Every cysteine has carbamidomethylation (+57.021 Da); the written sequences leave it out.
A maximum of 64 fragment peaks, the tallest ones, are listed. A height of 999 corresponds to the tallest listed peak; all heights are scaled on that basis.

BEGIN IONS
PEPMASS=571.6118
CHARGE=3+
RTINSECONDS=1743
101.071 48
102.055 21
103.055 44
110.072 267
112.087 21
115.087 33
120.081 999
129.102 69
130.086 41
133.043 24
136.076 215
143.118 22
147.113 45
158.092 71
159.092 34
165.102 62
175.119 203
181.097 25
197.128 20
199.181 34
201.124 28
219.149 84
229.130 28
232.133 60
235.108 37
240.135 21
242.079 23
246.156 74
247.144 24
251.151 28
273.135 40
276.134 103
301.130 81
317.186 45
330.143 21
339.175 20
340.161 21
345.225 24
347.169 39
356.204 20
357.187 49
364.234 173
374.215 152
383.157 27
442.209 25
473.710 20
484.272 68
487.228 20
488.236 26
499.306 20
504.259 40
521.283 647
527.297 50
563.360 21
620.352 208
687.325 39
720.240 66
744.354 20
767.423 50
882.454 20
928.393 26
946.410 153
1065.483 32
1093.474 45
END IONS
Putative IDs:
1) LLHYCGSDFVFQAR [0.99]
PTMs: only the fixed ones
Elemental formula: C78H113N21O21S
Theoretical neutral mass: 1711.8141 Da
Mass error: -0.3 ppm
Matched intensity: 81%
Bonds covered: 11 of 13
Species: Homo sapiens
Measured neutral mass: 1711.814 Da
Annotated peaks: immonium Q (101.071), immonium H (110.072), immonium R-NH3 (112.087), immonium F (120.081), immonium C(cam) (133.043), immonium Y (136.076), y1-NH3 (158.092), y1 (175.119), a2 (199.181), internal-FV-CO (219.149), y2-NH3 (229.130), y2 (246.156), internal-FV (247.144), internal-LH (251.151), internal-HY-CO (273.135), internal-FQ (276.134), internal-HY (301.130), internal-FQA (347.169), y3-H2O (356.204), y3-NH3 (357.187), b3 (364.234), y3 (374.215), b8²⁺ (473.710), a4 (499.306), y4-NH3 (504.259), y4 (521.283), b4 (527.297), y5 (620.352), b5 (687.325), b6 (744.354), y6 (767.423), y7 (882.454), b8-H2O (928.393), b8 (946.410), a9 (1065.483), b9 (1093.474)

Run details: In terms of species, the sample is from Homo sapiens. The sample: clinical group: pseudoexfoliation glaucoma. The proteins had been digested by trypsin. Instrument: Q Exactive (fragmentation by HCD).